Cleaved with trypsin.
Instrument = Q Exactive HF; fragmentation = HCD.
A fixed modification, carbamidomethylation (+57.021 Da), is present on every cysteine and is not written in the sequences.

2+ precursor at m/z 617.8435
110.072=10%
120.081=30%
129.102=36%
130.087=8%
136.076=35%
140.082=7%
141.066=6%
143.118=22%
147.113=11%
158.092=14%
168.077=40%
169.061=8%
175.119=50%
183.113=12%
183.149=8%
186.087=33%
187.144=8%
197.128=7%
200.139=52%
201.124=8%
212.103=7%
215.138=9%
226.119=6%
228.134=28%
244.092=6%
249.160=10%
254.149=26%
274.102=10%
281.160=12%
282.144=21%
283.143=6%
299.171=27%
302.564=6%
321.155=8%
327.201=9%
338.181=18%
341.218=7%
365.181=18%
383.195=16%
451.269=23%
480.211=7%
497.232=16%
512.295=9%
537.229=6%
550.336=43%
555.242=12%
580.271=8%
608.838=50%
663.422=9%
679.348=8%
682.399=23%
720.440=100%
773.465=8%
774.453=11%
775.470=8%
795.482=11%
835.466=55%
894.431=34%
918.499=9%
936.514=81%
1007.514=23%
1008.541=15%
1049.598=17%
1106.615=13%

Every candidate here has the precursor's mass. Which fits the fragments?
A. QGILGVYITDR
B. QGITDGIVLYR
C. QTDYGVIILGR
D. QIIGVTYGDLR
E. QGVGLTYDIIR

The answer is B. Count of matched b and y ions: 6 for A, 12 for B, 2 for C, 2 for D and 4 for E.

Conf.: 0.99
Peak labels:
136.08 → imm. Y
158.09 → a2
168.08 → b2-H2O
169.06 → b2-NH3
175.12 → y1
186.09 → b2
187.14 → int. IT-CO
197.13 → int. IT-H2O
215.14 → int. IT
274.10 → int. TDG
281.16 → b3-H2O
282.14 → b3-NH3
299.17 → b3
321.16 → y2-NH3
338.18 → y2
383.20 → b4-NH3
451.27 → y3
497.23 → b5-H2O
550.34 → y4
555.24 → b6-NH3
608.84 → precursor-H2O^2
663.42 → y5
720.44 → y6
835.47 → y7
918.50 → y8-H2O
936.51 → y8
1049.60 → y9
1106.62 → y10